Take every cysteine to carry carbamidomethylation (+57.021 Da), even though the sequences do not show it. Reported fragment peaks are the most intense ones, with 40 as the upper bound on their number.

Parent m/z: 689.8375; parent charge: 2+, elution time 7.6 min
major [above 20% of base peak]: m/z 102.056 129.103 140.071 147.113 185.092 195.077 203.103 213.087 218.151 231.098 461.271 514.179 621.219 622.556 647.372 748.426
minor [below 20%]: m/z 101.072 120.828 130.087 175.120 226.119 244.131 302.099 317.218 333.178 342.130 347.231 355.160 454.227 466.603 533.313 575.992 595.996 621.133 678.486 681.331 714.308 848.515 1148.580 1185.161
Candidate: ETEGDVTSVKDAK 99%
Calculated mass: 1377.6624 Da | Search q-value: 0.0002 | Order not shown by the fragments: E1-T2, E3-V6, S8-V9
Peak assignments: 102.056 a1, 129.103 y1-18, 130.087 y1-17, 147.113 y1, 203.103 a2, 213.087 b2-18, 218.151 y2, 231.098 b2, 244.131 int. KD, 302.099 int. EGD, 333.178 y3, 342.130 b3-18, 461.271 y4, 514.179 b5-18, 647.372 y6, 681.331 p-17(2+), 748.426 y7, 1148.580 y11

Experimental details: Sample species: Mus musculus. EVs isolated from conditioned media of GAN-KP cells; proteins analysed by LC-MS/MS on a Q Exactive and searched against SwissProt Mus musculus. Sample conditions: strain: GAN-KP gastric cancer cells; material: extracellular vesicles from conditioned medium. Protein cleavage by trypsin. Data were collected on Q Exactive.